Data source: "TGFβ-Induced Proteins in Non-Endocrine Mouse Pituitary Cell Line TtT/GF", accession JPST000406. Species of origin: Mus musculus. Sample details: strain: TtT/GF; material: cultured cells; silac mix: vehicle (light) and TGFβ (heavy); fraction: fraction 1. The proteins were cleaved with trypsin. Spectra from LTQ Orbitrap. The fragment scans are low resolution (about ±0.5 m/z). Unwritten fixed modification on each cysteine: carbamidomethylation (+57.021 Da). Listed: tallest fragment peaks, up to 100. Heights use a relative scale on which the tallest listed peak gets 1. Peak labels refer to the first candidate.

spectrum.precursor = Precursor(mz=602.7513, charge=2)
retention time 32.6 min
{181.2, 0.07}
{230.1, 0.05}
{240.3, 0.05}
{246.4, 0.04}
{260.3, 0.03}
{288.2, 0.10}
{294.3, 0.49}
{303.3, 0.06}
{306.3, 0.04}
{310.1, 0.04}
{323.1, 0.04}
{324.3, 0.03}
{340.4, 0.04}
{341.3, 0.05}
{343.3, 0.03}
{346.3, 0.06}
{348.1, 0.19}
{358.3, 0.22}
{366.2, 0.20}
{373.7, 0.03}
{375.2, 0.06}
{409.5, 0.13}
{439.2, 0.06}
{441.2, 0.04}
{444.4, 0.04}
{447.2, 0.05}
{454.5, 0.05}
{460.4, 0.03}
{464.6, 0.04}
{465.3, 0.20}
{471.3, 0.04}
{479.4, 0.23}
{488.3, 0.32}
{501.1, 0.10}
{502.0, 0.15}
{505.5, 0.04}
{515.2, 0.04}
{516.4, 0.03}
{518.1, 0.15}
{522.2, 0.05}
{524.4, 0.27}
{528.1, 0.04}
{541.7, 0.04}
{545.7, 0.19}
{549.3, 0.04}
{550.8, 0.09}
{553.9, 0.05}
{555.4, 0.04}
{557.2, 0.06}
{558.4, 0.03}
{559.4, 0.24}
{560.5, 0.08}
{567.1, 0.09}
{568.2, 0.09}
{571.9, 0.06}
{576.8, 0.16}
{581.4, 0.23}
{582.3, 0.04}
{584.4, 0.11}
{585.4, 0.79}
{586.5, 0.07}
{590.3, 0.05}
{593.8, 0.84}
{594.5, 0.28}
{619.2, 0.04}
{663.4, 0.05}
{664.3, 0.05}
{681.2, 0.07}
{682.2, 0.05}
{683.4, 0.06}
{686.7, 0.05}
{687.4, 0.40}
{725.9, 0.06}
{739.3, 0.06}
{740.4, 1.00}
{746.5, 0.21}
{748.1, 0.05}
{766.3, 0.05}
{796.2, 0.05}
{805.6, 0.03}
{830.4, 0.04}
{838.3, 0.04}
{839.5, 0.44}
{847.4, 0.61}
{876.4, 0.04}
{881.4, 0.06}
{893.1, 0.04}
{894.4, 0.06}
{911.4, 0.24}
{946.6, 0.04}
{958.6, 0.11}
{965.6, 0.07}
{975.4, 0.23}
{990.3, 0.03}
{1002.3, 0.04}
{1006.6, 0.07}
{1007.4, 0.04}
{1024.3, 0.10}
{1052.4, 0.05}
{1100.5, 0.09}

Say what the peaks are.
precursor-H2O²⁺ at 593.8 | y6 at 847.4 | y2 at 294.3 | y5 at 687.4 | y7²⁺ at 488.3 | y4 at 524.4 | b7 at 911.4 | y7 at 975.4 | y7-H2O²⁺ at 479.4 | b3 at 358.3 | y8²⁺ at 545.7 | b4 at 518.1 | y3 at 409.5 | y7-NH3 at 958.6 | b4-NH3 at 501.1 | b8 at 1024.3 | b5 at 681.2 | y1 at 181.2 | b7-NH3 at 894.4 | b5-NH3 at 664.3 | b3-NH3 at 341.3 | b5-H2O at 663.4 | b2 at 230.1 | y6-NH3 at 830.4

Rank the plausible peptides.
NDQCYDDIR[Label:13C(6)] [0.99]

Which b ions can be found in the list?
b2, b3, b4, b5, b7 and b8.

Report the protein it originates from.
Coronin-1C (Coro1c, Q9WUM4), residues 20 to 28.

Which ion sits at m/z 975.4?
mz=975.4; ion=y7; description=the last 7 residues (QCYDDIR), charge 1+

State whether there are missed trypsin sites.
Missed cleavages: none.